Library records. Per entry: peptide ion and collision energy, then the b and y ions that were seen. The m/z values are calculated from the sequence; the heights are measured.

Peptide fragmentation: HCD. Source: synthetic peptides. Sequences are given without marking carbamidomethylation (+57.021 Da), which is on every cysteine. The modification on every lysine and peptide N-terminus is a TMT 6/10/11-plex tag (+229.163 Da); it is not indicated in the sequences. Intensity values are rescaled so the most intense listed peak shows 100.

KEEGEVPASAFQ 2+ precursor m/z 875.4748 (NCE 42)
147.0764; 100 (y(1))
294.1448; 54 (y(2))
565.8265; 88 (b(6)(2+))
587.4281; 24 (b(1))
614.3529; 22 (b(7)(2+))
620.3038; 2 (y(6))
649.8715; 24 (b(8)(2+))
693.3875; 5 (b(9)(2+))
716.4707; 15 (b(2))
845.5133; 12 (b(3))
902.5347; 17 (b(4))
1031.5774; 81 (b(5))
1130.6458; 24 (b(6))

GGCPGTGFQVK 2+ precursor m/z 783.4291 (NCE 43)
287.1917; 34 (b(1))
344.2131; 48 (b(2))
376.2757; 100 (y(1))
475.3441; 38 (y(2))
504.2438; 82 (b(3))
603.4027; 18 (y(3))
658.3180; 17 (b(5))
750.4711; 5 (y(4))
759.3657; 13 (b(6))
807.4926; 13 (y(5))
816.3871; 21 (b(7))
963.4556; 15 (b(8))
1062.6145; 10 (y(8))
1091.5142; 9 (b(9))

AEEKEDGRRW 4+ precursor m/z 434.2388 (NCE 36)
287.6641; 100 (y(4)(2+))
301.2073; 7 (b(1))
345.1775; 7 (y(5)(2+))
361.1983; 4 (y(2))
430.2499; 18 (b(2))
458.5857; 3 (b(8)(3+))
458.7788; 10 (b(4)(2+))
478.5827; 2 (y(9)(3+))
510.6194; 2 (b(9)(3+))
523.3001; 13 (b(5)(2+))
559.2925; 9 (b(3))
580.8136; 77 (b(6)(2+))
609.3243; 2 (b(7)(2+))
687.3749; 3 (b(8)(2+))